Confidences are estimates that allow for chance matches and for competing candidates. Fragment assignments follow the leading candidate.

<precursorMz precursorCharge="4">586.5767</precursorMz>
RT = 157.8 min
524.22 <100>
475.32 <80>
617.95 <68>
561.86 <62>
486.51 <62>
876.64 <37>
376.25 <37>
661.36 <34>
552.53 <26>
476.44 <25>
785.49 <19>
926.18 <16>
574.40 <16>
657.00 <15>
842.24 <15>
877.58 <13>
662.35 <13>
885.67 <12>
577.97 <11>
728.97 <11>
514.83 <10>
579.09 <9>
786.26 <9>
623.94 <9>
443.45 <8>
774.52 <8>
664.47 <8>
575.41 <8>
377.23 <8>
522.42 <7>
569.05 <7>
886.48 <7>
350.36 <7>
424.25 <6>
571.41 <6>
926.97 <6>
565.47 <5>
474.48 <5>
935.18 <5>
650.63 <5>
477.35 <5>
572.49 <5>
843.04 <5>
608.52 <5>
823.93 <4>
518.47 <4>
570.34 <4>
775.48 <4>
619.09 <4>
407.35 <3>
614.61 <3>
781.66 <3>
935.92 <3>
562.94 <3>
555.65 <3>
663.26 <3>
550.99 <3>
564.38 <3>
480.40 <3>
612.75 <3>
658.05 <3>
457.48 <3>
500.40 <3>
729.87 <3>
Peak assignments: 376.25 (y1), 475.32 (y2), 574.40 (y3), 661.36 (y4), 774.52 (y5), 424.25 (b2), 571.41 (b3), 664.47 (b9^2), 443.45 (b9^3), 728.97 (b10^2), 486.51 (b10^3), 524.22 (b11^3), 842.24 (b12^2), 561.86 (b12^3), 885.67 (b13^2), 623.94 (b14^3), 657.00 (b15^3), 876.64 (b13-18^2), 926.18 (b14-18^2), 785.49 (b11^2 or a5), 377.23 (y1 13C), 476.44 (y2 13C), 662.35 (y4 13C), 775.48 (y5 13C)
Proposed sequence: [TMT6plex]-GHFQNTEFHELISVVK[TMT6plex]
Chance of being right: 0.99
Could also be: n/a
Mods: a TMT 6/10/11-plex tag on the N-terminus and a TMT 6/10/11-plex tag on K16; Elemental formula: C102[13C]8H169N25[15N]2O29; Calculated monoisotopic mass: 2342.2789 Da; Error: -0.5 ppm; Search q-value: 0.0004; Protein match: Serine hydrolase RBBP9 (Rbbp9, O88851); Location: 164-179; Organism: Mus musculus; Residues the ladder does not order: G1-H2, Q4-H9

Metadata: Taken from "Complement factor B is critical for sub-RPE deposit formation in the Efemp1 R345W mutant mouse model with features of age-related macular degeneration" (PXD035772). This one is from Mus musculus. For digestion, trypsin was used. Instrument = Orbitrap Fusion Lumos; fragmentation = CID. Fragments were measured at unit resolution, so match them within 0.5 m/z.